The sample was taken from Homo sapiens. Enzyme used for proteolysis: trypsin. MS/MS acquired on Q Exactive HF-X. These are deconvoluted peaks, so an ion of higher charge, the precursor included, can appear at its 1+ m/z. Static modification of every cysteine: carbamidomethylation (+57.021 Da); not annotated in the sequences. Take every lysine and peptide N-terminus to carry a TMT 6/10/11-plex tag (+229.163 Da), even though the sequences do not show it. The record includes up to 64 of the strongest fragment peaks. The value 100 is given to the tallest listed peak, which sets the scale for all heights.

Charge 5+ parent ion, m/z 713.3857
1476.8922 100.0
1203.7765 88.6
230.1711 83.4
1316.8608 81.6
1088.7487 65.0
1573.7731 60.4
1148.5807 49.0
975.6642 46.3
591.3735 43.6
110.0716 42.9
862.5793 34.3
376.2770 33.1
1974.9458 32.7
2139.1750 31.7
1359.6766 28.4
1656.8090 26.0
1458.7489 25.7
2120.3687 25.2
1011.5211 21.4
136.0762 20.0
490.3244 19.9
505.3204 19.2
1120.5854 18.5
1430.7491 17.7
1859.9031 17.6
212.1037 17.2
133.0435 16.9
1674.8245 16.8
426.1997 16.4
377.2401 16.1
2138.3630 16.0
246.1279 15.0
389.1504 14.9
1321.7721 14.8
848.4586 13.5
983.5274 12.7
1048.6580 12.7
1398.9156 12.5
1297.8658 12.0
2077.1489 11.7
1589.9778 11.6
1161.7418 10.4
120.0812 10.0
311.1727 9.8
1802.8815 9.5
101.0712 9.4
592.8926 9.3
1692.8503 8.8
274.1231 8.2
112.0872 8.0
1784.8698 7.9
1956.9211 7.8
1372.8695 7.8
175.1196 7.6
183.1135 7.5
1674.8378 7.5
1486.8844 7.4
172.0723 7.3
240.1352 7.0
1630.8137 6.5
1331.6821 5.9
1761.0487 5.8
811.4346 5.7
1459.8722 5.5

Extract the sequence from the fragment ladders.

Neutral precursor mass: 3561.892 Da, from m/z 713.3857 at charge 5+.

Series: y; read from: C-terminus; start: water plus a proton (19.018):
y1 376.2770: +357.2592 = K(+229.16)
y2 505.3204: +129.0434 = E
y3 862.5793: +357.2589 = K(+229.16)
y4 975.6642: +113.0849 = L/I
y5 1088.7487: +113.0845 = L/I
y6 1203.7765: +115.0278 = D
y7 1316.8608: +113.0843 = L/I
y8 1476.8922: +160.0314 = C(+57.02)
y9 1589.9778: +113.0856 = L/I
y11 1761.0487: +171.0709 = perhaps G + N (order unknown)
The last y ion falls 1801.85 short of MH+, which corresponds to a stretch that the mass alone does not identify

For the b series, read from the N-terminus and start from a proton (1.007):
b1 377.2401: +376.2328 = F with the terminal +229.16
b2 490.3244: +113.0843 = L/I
b3 591.3735: +101.0491 = T
b5 848.4586: +257.0851 = perhaps C(+57.02) + P, or E + Q (order unknown)
b6 1011.5211: +163.0625 = Y
b7 1148.5807: +137.0596 = H
b9 1359.6766: +211.0959 = perhaps N + P (order unknown)
b10 1458.7489: +99.0723 = V
b11 1573.7731: +115.0242 = D
b12 1674.8245: +101.0514 = T
b13 1802.8815: +128.0570 = Q
b14 1859.9031: +57.0216 = G

From b 1859.9031, y 1589.9778 and the neutral mass: 114.03 = N

Putting the steps together: FLT[257.0851]YH[211.0959]VDTQGNLCLDLLKEK. This is not a full sequence. Each L may be isoleucine.

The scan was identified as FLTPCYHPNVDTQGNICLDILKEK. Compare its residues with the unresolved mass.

257.0851 = PC[Carbamidomethyl] (calculated 257.083)
211.0959 = PN (calculated 211.096)
Calculated mass 3561.893 Da; observed 3561.892 Da.

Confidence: 0.99
Peak identities: 101.07 Q immonium; 110.07 H immonium; 120.08 F immonium; 133.04 C(cam) immonium; 136.08 Y immonium; 172.07 int. GN; 212.10 int. PN; 230.17 whole tag; 246.13 int. IC-CO; 274.12 int. IC; 311.17 int. PNV; 376.28 y1; 377.24 b1; 389.15 int. CLD; 426.20 int. PNVD; 490.32 b2; 505.32 y2; 591.37 b3; 848.46 b5; 862.58 y3; 975.66 y4; 983.53 a6; 1011.52 b6; 1088.75 y5; 1120.59 a7; 1148.58 b7; 1203.78 y6; 1316.86 y7; 1331.68 a9; 1359.68 b9; 1430.75 a10; 1458.75 b10; 1459.87 y8-NH3; 1476.89 y8; 1573.77 b11; 1589.98 y9; 1656.81 b12-H2O; 1674.82 b12; 1761.05 y11; 1784.87 b13-H2O; 1802.88 b13; 1859.90 b14; 1956.92 b15-NH3